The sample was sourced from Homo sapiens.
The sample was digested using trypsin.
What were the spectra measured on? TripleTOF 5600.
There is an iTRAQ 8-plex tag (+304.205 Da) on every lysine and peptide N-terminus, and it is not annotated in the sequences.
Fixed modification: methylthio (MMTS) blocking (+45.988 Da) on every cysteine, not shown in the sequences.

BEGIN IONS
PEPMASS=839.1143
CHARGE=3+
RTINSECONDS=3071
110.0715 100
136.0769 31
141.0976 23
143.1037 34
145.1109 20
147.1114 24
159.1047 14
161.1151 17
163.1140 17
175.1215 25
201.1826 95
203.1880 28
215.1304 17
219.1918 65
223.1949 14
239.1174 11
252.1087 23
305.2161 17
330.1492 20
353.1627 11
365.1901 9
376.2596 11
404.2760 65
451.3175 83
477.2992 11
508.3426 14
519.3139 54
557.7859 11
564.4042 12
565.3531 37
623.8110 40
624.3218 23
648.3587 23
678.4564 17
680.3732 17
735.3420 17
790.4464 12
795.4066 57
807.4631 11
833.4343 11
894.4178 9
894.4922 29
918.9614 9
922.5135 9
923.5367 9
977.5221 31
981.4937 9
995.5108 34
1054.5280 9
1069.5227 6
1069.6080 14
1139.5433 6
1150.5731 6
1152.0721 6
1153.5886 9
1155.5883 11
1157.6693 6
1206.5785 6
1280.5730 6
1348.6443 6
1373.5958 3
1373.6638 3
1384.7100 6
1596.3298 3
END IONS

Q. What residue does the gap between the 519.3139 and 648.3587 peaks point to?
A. For a gap of 129.0448, the match is glutamate (E), with residue mass 129.0426.

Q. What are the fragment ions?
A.
* 451.3175 = y1+ +K
* 565.3531 = y2+ +N
* 678.4564 = y3+ +I
* 922.5135 = y5+ +DE
* 404.2760 = b1+ +V
* 519.3139 = b2+ +D
* 648.3587 = b3+ +E
* 795.4066 = b4+ +F
* 894.4922 = b5+ +V
* 623.8110 = b8++ +THN
* 680.3732 = b9++ +L
* 790.4464 = y4-NH3+
* 977.5221 = b6-H2O+
* 557.7859 = b7-H2O++
* 833.4343 = prec-NH3+++
* 252.1087 = int(HN)
* 365.1901 = int(HNL)
* 110.0715 = imm H

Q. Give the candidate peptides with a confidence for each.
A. VDEFVTHNLSFDEINK
How sure: secure